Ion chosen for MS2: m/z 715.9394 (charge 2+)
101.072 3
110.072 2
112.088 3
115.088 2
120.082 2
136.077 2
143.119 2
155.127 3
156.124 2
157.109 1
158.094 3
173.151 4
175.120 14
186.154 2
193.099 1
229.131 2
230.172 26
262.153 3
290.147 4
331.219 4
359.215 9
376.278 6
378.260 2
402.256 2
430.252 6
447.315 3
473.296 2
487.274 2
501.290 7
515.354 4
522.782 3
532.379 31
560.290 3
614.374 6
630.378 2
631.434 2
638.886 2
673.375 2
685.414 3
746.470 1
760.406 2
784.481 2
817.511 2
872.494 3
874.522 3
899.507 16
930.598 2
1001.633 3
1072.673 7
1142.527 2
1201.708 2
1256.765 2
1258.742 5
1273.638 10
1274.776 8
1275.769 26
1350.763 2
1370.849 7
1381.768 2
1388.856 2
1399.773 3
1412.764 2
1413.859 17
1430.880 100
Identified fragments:
y1 +R: 175.120
y2 +K[+229.1629]: 532.379
y4 +VD: 746.470
y5 +A: 817.511
y6 +L: 930.598
y7 +A: 1001.633
y8 +A: 1072.673
b1 +[+229.1629]-E: 359.215
b2 +A: 430.252
b3 +A: 501.290
b4 +L: 614.374
b5 +A: 685.414
b6 +V: 784.481
b7 +D: 899.507
b8 +K[+229.1629]: 1256.765
y1-H2O: 157.109
y1-NH3: 158.094
y2-NH3: 515.354
y3-NH3: 630.378
a1: 331.219
a2: 402.256
a3: 473.296
parent: 1430.880
immonium R-NH3: 112.088
intact tag: 230.172
ID: [+229.1629]-EAALAVDK[+229.1629]R
Reliability: confident, 99%
Modified residues: a TMT 6/10/11-plex tag on the N-terminus and a TMT 6/10/11-plex tag on K8 | Molecular formula: C57[13C]8H113N15[15N]2O18 | Error: -1.1 ppm | Backbone bonds with an ion: 8 of 8 | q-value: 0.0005 | Protein match: Dihydrolipoyl dehydrogenase (odhL, P52992) | Precursor neutral mass: 1429.864 Da

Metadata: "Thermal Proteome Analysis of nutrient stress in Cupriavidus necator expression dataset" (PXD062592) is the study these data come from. The analysed material came from Cupriavidus necator H16. Sample details: strain: H16; material: cells. The protease here was trypsin. The experiment used Q Exactive as its mass spectrometer. Fragments with a clear isotope pattern were recalculated as singly charged ions.